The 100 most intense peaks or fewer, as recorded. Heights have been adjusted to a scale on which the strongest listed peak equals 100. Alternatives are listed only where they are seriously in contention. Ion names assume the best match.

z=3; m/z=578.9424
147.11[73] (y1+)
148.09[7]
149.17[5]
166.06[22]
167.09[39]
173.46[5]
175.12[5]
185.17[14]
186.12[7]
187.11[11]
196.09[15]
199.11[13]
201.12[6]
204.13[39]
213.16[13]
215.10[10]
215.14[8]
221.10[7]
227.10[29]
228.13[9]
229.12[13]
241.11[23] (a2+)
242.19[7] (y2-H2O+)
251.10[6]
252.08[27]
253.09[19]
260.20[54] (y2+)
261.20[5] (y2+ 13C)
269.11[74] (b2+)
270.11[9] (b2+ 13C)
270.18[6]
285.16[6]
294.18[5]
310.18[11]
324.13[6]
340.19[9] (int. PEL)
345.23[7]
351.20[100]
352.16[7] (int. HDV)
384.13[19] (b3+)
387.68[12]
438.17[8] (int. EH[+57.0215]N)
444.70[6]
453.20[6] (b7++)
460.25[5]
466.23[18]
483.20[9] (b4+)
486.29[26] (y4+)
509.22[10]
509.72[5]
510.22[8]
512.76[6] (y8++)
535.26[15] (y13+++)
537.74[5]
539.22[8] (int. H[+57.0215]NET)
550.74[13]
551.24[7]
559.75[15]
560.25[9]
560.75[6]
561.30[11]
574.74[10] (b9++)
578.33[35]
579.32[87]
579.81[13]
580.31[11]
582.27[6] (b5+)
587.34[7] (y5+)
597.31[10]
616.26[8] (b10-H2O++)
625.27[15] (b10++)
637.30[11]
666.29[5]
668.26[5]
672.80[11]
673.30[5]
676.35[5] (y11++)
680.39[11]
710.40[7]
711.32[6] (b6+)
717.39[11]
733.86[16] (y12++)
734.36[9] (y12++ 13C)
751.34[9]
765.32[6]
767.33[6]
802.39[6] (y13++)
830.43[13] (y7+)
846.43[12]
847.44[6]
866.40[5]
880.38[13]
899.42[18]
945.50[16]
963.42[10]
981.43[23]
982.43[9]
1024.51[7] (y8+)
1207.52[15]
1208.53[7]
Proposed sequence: MHDVVEH[+57.0215]NETPELK
Certainty: 0.90
Modifications: carbamidomethylation on H7
Intensity explained: 32%
From protein: Large ribosomal subunit protein uL30 (rpmD, Q8RIH4)
Taxon: Fusobacterium nucleatum
Observed mass: 1733.805 Da

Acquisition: The sample is from Fusobacterium nucleatum subsp. nucleatum ATCC 23726. The sample: strain: ATCC 23726; material: cells; genome: NZ_CP028109.1. Protease used: trypsin. For these measurements the instrument was Orbitrap Fusion and fragmentation was done by HCD.